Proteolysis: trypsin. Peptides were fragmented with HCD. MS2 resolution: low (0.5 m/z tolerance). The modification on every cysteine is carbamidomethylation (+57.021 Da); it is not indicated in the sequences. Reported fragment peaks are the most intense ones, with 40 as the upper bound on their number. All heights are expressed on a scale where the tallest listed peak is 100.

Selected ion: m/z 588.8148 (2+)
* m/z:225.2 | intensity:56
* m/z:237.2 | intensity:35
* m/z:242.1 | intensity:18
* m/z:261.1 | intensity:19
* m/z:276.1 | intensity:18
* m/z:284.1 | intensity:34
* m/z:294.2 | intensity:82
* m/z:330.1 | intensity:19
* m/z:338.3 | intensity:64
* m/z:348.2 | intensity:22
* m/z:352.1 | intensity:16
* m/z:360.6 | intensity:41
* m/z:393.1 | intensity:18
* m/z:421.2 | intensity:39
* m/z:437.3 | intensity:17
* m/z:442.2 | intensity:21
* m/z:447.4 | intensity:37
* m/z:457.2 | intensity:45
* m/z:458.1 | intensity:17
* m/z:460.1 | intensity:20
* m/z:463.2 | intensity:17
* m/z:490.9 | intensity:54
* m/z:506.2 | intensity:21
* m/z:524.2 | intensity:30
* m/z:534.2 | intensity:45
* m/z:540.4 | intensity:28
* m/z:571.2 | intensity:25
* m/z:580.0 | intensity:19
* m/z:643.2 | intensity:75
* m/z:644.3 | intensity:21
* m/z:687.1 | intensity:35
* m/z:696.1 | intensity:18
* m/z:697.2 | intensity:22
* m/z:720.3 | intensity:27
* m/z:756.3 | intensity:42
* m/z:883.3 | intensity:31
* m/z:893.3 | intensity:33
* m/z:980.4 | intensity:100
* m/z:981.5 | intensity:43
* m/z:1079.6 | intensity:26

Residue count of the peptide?
It has 9 residues.

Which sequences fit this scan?
PVSHIWYFK
Conf.: 0.99

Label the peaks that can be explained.
* 276.1 = y2-H2O
* 284.1 = b3
* 294.2 = y2
* 360.6 = b6++
* 421.2 = b4
* 442.2 = b7++
* 447.4 = y6++
* 457.2 = y3
* 458.1 = y3 isotope
* 490.9 = y7++
* 506.2 = a5
* 534.2 = b5
* 540.4 = y8++
* 580.0 = prec-H2O++
* 643.2 = y4
* 644.3 = y4 isotope
* 720.3 = b6
* 756.3 = y5
* 883.3 = b7
* 893.3 = y6
* 980.4 = y7
* 981.5 = y7 isotope
* 1079.6 = y8

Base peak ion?
The signal at m/z 980.4 corresponds to y7, namely the last 7 residues (SHIWYFK), charge 1+.

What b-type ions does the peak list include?
b3, b4, b5, b6 and b7.

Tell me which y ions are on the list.
y2, y3, y4, y5, y6, y7 and y8.